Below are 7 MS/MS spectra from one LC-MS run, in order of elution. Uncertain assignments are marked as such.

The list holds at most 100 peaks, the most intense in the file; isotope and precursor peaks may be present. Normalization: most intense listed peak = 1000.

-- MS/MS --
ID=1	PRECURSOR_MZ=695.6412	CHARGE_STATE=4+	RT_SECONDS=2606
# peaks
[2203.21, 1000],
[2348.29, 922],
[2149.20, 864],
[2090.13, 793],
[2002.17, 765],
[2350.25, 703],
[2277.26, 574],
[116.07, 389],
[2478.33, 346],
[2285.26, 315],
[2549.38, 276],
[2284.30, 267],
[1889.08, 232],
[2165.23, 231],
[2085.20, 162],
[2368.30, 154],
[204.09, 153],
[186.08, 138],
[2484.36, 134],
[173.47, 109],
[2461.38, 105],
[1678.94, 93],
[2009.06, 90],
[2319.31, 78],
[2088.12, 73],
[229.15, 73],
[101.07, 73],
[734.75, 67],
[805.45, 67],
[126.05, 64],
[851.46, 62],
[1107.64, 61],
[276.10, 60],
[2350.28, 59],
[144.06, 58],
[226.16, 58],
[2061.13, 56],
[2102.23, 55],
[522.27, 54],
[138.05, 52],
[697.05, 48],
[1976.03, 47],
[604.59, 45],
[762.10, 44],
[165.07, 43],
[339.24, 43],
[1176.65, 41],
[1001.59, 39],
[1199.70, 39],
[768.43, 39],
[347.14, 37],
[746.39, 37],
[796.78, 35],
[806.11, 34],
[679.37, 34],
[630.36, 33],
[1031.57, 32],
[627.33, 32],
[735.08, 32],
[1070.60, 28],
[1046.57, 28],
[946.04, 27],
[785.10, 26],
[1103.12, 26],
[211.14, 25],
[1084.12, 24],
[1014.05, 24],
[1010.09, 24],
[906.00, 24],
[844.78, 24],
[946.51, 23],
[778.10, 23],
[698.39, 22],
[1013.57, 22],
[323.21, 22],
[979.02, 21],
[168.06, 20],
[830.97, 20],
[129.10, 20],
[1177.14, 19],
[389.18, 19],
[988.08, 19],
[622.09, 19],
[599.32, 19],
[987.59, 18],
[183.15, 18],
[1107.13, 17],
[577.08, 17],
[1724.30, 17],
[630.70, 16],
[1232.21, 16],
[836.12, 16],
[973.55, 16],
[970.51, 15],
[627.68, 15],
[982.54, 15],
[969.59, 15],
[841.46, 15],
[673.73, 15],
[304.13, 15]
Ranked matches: no peptide assigned

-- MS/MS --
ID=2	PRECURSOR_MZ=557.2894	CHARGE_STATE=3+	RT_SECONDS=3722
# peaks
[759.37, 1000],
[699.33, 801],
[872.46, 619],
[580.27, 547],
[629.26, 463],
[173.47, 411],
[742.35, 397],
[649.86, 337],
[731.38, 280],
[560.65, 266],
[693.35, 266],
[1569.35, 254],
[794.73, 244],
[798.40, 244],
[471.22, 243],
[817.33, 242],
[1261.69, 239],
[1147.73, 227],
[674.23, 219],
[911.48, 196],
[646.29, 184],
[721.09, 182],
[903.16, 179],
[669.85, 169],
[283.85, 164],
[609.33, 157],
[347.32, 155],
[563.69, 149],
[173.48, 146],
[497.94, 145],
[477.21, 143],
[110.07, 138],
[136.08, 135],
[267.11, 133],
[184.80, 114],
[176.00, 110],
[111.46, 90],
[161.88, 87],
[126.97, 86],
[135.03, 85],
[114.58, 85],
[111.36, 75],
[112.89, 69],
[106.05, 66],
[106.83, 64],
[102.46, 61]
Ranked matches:
1) NPDRYIIVVEHDLS | very likely
PTMs: none
Calculated mass: 1668.8471 Da
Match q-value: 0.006
Protein: ATP-binding cassette sub-family E member 1 (ABCE1, P61221)
Position in protein: 264-277
Labelled peaks:
759.37 b6
699.33 y6
872.46 b7
629.26 b5-NH3
742.35 b6-NH3
731.38 a6
798.40 y7
471.22 y4
911.48 y8
646.29 b5
110.07 H immonium
136.08 Y immonium
267.11 EH internal
106.05 y1

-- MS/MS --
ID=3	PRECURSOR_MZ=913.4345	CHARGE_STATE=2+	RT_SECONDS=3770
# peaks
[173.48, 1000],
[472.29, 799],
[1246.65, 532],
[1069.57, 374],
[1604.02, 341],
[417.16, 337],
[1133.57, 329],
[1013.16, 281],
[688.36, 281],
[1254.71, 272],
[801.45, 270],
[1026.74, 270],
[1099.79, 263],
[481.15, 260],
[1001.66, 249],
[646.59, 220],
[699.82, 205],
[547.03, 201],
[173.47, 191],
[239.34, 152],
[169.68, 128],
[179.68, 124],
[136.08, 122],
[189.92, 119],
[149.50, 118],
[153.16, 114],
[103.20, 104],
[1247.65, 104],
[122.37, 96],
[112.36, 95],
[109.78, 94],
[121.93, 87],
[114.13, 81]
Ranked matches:
1) YSDDVLANM(ox)ISEPRIS | very likely
PTMs: oxidation on M9
Calculated mass: 1824.8564 Da
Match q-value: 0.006
Protein: Amyloid-beta precursor protein (APP, P05067)
Position in protein: 572-587
Labelled peaks:
472.29 y4
1246.65 y11
1069.57 y10-CH4SO
417.16 SDDV internal
1133.57 y10
688.36 y6
801.45 y7
481.15 b4
136.08 Y immonium
1247.65 y11 isotope

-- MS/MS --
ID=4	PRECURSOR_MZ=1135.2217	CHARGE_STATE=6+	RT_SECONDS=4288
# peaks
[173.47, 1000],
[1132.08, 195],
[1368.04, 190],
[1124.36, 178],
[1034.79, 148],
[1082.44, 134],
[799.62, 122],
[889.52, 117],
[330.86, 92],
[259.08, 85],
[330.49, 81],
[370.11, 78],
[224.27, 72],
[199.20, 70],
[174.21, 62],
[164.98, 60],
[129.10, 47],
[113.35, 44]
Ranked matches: unknown

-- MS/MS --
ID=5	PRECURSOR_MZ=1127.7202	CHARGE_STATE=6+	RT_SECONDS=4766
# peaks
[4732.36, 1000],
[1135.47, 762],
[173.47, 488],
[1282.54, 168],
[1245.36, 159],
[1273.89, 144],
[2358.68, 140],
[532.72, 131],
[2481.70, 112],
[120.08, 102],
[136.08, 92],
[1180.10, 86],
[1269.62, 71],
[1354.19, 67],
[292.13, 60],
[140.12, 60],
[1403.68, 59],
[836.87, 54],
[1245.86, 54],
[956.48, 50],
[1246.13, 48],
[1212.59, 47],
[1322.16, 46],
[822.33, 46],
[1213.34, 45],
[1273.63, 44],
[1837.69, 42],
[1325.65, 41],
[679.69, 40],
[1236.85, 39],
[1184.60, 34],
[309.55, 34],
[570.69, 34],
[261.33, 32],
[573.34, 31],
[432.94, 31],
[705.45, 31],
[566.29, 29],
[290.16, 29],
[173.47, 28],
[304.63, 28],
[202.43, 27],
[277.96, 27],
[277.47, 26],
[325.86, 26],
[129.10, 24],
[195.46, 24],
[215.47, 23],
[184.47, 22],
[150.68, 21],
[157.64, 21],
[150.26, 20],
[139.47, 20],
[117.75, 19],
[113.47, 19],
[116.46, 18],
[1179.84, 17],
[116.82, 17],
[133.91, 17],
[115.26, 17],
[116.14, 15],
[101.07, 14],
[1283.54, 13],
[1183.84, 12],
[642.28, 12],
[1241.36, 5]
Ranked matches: not identified

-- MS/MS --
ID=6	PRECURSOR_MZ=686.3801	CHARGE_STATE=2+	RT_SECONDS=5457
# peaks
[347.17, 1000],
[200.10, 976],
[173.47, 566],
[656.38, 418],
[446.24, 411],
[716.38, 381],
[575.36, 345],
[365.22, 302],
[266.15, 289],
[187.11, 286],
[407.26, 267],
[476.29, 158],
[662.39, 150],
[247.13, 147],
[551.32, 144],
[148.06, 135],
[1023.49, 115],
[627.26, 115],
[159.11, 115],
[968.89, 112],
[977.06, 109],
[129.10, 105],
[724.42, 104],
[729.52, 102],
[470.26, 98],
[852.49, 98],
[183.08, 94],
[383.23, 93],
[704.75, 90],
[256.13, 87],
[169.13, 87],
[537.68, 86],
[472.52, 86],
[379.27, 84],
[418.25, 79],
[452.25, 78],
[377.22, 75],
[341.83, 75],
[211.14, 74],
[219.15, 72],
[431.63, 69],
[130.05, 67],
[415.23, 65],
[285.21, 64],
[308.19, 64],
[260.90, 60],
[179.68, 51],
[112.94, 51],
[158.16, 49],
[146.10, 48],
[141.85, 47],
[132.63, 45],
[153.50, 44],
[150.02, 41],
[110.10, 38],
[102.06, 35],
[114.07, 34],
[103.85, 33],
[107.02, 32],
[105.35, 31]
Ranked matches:
1) AQFVPLPVSVSVE | near certain
PTMs: none
Calculated mass: 1370.7446 Da
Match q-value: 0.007
Protein: Alpha-2-HS-glycoprotein (AHSG, P12763)
Position in protein: 188-200
Labelled peaks:
347.17 b3
200.10 b2
656.38 b6
446.24 b4
716.38 y7
187.11 VS internal
407.26 VPLP internal
247.13 y2
148.06 y1
159.11 VS-CO internal
470.26 PVSVS internal
852.49 b8
183.08 b2-NH3
418.25 a4
211.14 PL internal
130.05 y1-H2O
308.19 PLP internal
102.06 E immonium

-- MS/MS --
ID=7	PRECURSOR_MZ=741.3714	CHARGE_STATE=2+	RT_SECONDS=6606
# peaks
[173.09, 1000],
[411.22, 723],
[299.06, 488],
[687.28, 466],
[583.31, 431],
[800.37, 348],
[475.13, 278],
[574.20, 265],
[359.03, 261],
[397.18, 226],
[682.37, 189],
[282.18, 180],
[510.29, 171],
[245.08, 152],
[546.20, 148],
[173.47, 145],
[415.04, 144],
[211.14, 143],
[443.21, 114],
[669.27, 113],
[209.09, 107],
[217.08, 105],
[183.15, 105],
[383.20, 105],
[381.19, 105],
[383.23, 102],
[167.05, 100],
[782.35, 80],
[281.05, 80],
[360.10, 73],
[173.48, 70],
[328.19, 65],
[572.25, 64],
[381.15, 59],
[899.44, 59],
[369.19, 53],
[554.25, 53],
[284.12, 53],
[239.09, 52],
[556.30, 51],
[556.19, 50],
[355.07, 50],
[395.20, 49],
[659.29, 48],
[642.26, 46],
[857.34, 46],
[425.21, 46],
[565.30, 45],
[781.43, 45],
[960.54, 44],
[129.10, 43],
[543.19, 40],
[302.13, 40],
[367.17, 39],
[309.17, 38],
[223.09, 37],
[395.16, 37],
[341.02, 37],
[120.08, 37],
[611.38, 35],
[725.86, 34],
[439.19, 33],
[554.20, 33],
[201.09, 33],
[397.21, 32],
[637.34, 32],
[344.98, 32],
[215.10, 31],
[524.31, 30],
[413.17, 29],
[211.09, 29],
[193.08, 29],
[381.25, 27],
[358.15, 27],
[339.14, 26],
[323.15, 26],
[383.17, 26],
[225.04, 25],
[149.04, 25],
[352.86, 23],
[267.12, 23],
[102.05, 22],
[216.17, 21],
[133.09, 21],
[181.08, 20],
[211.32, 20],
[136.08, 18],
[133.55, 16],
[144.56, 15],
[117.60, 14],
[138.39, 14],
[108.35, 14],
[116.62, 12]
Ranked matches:
1) DEDDVLLVPLAEPG | near certain
PTMs: none
Calculated mass: 1480.7297 Da
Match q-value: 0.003
Protein: Low-density lipoprotein receptor-related protein 10 (LRP10, Q7Z4F1)
Position in protein: 687-700
Labelled peaks:
173.09 y2
411.22 PLAE internal
687.28 b6
583.31 y6
800.37 b7
475.13 b4
574.20 b5
682.37 y7
282.18 PLA internal
245.08 b2
546.20 a5
211.14 PL internal
443.21 DDVL internal
669.27 b6-H2O
217.08 a2
183.15 PL-CO internal
782.35 b7-H2O
360.10 b3
328.19 DVL internal
899.44 b8
284.12 y3-H2O
556.19 b5-H2O
659.29 a6
565.30 y6-H2O
302.13 y3
201.09 AE internal
215.10 DV internal
381.25 VPLA internal
102.05 E immonium

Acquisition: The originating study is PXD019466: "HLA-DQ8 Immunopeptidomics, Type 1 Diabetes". The biological source of the sample is Homo sapiens. Peptides presented by HLA-DQ8 were immunopurified from one EBV-transformed B lymphoblastoid cell line to identify linear, spliced and modified peptides. The design is a single sample split into HPLC fractions, with no comparison between conditions. Conditions of this sample: material: B lymphoblastoid cells (EBV-transformed), HLA-DQ8 immunopurified peptides; extract: anti-HLA-DQ immunoaffinity, acid elution. These are peptides measured without any protease digest. The experiment used Orbitrap Fusion as its mass spectrometer.